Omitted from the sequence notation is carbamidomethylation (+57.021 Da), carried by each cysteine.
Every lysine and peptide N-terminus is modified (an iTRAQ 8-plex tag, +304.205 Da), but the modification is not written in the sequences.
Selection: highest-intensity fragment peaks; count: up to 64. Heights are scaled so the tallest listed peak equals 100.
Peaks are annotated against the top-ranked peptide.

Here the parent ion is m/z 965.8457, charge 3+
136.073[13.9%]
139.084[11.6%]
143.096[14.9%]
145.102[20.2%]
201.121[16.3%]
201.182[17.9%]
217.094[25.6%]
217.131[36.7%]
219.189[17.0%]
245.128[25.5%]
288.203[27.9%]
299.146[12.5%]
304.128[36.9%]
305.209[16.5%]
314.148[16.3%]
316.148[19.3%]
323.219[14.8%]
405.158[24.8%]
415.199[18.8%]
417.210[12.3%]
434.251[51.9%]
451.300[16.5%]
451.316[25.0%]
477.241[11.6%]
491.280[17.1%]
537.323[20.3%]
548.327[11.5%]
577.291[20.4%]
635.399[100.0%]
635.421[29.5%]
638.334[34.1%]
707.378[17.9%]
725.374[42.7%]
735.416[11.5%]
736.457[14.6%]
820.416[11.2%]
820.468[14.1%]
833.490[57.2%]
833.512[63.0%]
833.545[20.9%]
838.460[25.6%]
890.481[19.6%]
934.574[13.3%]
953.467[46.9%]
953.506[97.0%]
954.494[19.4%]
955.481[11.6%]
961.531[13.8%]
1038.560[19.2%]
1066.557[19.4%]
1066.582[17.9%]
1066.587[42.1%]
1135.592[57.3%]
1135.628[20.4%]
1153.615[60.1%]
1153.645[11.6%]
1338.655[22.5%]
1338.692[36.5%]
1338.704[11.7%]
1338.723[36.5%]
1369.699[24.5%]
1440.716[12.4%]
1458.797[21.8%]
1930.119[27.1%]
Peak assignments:
245.128,internal PF
316.148,internal SLD
405.158,internal PFC
434.251,b1
451.316,y1
491.280,b2
635.399,y3
638.334,b3
707.378,b4-H2O
725.374,b4
736.457,y4
833.512,y5
838.460,b5
953.506,b6
1066.582,b7
1135.592,b8-H2O
1153.615,b8
1338.704,y9
1369.699,b10-H2O
1440.716,b11-H2O
Top candidate: EGFSLDLSFSAVPFCTPTPSK
Confidence: likely

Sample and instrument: The sample is from Arachis hypogaea. Digestion was done with trypsin. Recorded on TripleTOF 5600.